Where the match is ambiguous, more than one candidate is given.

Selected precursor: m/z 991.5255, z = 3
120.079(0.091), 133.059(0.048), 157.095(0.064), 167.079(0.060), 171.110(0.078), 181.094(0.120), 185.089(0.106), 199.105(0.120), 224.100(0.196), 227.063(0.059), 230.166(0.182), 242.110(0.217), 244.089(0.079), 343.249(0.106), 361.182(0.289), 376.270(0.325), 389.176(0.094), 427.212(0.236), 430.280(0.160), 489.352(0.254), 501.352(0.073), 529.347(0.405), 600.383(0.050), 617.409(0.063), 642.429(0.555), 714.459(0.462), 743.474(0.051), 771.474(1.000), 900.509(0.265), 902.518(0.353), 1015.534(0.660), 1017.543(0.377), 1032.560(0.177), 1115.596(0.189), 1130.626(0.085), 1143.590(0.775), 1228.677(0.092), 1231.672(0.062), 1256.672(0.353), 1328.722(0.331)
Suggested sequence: (+229.16)-LSVLEEDQLPSGFPTIDMGPQLK(+229.16), probability 99%
Modifications: a TMT 6/10/11-plex tag on the N-terminus and a TMT 6/10/11-plex tag on K23
Bond coverage: 18 of 22
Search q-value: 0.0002
Source protein: Receptor-type tyrosine-protein phosphatase F (Ptprf, A2A8L5)
Taxon: Mus musculus
Precursor neutral mass: 2971.555 Da
Order not fixed by the main ion series: P10-F13, M18-G19
Peak assignments: 376.270 (y1), 489.352 (y2), 617.409 (y3), 714.459 (y4), 902.518 (y6), 1017.543 (y7), 1130.626 (y8), 1231.672 (y9), 1328.722 (y10), 343.249 (b1), 430.280 (b2), 529.347 (b3), 642.429 (b4), 771.474 (b5), 900.509 (b6), 1015.534 (b7), 1143.590 (b8), 1256.672 (b9), 600.383 (y3-NH3), 501.352 (a3), 743.474 (a5), 1115.596 (a8), 1228.677 (a9), 157.095 (internal PS-CO), 167.079 (internal PS-H2O), 171.110 (internal PT-CO), 181.094 (internal PT-H2O), 185.089 (internal PS), 199.105 (internal PT), 224.100 (internal PSG-H2O), 242.110 (internal PSG), 244.089 (internal DQ), 389.176 (internal PSGF), 427.212 (internal PTID), 120.079 (immonium F), 230.166 (cleaved tag)

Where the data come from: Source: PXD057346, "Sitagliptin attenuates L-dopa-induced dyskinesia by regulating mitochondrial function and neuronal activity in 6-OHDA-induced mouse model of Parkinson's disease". This one is from Mus musculus. Protein digestion was performed with trypsin. The measurements used Orbitrap Exploris 240 as the mass spectrometer and HCD for fragmentation.